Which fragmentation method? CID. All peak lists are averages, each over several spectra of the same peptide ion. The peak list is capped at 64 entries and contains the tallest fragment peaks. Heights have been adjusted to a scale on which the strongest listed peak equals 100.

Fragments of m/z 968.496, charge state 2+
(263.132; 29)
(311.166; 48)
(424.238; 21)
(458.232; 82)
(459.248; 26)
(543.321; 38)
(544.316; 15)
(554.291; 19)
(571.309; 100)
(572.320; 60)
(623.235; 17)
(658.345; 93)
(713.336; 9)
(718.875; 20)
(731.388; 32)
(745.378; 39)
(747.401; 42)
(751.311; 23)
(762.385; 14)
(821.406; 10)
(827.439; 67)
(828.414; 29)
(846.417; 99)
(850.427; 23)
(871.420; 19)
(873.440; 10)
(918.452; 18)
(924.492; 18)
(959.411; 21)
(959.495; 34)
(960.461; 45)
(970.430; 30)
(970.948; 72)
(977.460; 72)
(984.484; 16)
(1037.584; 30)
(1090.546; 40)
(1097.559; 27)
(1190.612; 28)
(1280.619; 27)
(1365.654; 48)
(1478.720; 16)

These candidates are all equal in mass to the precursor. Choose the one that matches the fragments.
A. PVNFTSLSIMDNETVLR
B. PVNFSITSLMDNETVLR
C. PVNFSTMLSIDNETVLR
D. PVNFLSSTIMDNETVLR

D, peptide PVNFLSSTIMDNETVLR.

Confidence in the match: 99%
Identified fragments:
731.388,y6
977.460,y8
1365.654,y12
1478.720,y13
311.166,b3
458.232,b4
571.309,b5
658.345,b6
745.378,b7
846.417,b8
959.495,b9
1090.546,b10
554.291,b5-NH3
828.414,b8-H2O
543.321,a5
544.316,a5 isotope
572.320,b5 isotope